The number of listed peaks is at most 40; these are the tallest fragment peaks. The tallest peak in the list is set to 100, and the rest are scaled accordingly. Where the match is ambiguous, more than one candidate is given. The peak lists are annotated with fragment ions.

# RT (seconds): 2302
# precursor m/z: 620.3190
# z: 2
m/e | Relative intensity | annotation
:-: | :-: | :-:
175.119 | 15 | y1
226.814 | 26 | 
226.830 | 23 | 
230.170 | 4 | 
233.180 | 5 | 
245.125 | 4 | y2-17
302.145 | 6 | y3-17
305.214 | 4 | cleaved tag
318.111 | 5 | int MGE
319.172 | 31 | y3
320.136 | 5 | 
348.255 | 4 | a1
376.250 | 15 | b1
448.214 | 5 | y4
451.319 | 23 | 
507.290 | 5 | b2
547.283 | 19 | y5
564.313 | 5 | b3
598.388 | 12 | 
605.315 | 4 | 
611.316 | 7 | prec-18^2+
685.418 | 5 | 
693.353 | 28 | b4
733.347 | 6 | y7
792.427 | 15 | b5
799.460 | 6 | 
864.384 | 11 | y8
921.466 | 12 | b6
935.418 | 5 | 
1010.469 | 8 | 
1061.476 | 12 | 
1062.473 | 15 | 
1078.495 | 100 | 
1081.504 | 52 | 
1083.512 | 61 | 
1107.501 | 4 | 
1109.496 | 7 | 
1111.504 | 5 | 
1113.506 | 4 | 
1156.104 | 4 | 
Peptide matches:
  [+304.2071]-AMGEVEGSR: 0.99
Modifications: a TMTpro tag on the N-terminus
Chemical formula: C44[13C]7H87N13[15N]2O18S
Calculated monoisotopic mass: 1238.6250 Da
Share of listed intensity explained: 34%
Bonds covered: 7 of 8
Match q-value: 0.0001
Organism: Bdellovibrio bacteriovorus
Order not shown by the fragments: G7-S8

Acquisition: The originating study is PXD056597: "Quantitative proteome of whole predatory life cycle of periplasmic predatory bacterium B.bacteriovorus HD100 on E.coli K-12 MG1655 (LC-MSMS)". Derived from Bdellovibrio bacteriovorus HD100. Conditions of this sample: strain: HD100 and K-12 MG1655; material: cell pellet; genotype: wild type; medium: Ca/HEPES buffer. Enzyme: trypsin. Spectrometer: Orbitrap Fusion Lumos.